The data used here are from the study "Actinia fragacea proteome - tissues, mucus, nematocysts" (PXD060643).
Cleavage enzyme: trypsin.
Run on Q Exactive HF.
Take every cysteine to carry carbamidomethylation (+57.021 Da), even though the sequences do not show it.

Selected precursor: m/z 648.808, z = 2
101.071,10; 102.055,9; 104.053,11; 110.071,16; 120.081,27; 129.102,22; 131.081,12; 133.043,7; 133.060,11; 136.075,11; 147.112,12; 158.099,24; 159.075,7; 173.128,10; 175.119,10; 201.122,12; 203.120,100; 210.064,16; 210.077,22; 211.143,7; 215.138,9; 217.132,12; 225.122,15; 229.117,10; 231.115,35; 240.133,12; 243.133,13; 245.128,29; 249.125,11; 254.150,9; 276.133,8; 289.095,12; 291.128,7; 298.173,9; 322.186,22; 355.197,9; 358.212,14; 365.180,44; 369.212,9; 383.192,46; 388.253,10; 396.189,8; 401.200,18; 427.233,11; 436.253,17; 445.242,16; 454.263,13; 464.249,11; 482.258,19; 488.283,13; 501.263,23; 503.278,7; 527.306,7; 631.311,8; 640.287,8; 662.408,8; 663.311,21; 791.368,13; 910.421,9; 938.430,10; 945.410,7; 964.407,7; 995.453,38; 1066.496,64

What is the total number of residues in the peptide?
12 residues.

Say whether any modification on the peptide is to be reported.
No.

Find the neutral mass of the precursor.
Neutral mass: 1295.601 Da; formula: (m/z − 1.00728) × 2.

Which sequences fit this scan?
MVAGFQCDAGLK
Reliability: almost certain

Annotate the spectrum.
y1 (147.112) | y4 (388.253) | y5 (503.278) | y6 (663.311) | y7 (791.368) | y7^2 (396.189) | y8 (938.430) | y9 (995.453) | y10 (1066.496) | b2 (231.115) | y1-18 (129.102) | a2 (203.120) | precursor-17^2 (640.287) | int(AGF) (276.133) | immonium Q (101.071) | immonium M (104.053) | immonium F (120.081) | immonium C(cam) (133.043)

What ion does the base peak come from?
At m/z 203.120: a2, corresponding to the first 2 residues (MV), charge 1+, minus CO.